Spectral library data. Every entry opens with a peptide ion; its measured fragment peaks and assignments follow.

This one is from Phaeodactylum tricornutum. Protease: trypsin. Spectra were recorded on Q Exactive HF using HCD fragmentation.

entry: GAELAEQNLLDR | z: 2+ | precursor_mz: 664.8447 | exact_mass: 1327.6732
mass,rel_int,annotation
101.071,29,a2
102.056,25,imm(E)
110.072,29,
120.081,63,
127.087,15,
129.066,41,b2
129.102,68,
130.086,29,
136.076,76,
147.113,37,
153.066,14,
155.082,17,
169.134,27,
171.077,20,
175.119,100,y1
185.166,9,
187.107,43,
197.129,15,
201.102,17,
201.124,22,
215.102,37,
215.139,15,
218.149,9,
233.132,22,
233.166,8,
258.109,40,b3
258.145,18,
273.159,17,
286.139,29,
304.162,28,
602.293,27,
656.357,25,
656.855,26,
741.370,18,
758.417,23,y6
811.479,20,
855.438,23,
887.455,29,y7
941.441,25,
958.500,56,y8
Assignment confidence: 0.99